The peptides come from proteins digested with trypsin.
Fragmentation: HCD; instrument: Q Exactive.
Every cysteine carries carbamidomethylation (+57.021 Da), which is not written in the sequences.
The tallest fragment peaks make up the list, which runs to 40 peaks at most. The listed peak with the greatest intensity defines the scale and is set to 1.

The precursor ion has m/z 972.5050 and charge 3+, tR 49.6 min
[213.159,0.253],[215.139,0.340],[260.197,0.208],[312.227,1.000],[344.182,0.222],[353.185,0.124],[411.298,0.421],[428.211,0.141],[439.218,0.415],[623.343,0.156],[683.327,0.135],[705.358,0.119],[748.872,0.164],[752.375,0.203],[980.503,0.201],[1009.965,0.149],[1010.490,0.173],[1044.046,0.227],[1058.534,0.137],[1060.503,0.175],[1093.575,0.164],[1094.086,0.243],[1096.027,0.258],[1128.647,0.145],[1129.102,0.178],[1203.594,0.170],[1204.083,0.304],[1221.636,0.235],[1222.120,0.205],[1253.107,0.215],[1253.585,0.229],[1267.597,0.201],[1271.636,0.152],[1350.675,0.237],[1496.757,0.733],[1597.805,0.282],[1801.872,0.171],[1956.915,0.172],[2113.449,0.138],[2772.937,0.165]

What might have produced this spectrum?
VVLVVNTATGCGFTPQYKDIEAIYEK - almost certain

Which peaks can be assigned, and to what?
y3 +YEK 439.218; y5 +AI 623.343; y6 +E 752.375; y8 +DI 980.503; y10 +YK 1271.636; y12 +PQ 1496.757; y12(2+) 748.872; y13 +T 1597.805; y15 +GF 1801.872; y17(2+) +GC 1009.965; y18(2+) +T 1060.503; y19(2+) +A 1096.027; y22(2+) +VNT 1253.107; b3 +VVL 312.227; b4 +V 411.298; y24-NH3(2+) 1350.675; int(VL) 213.159

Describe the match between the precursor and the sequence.
Expected m/z 972.5002; deviation +5.0 ppm.

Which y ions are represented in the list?
y3, y5, y6, y8, y10, y12, y13, y15, y17, y18, y19 and y22.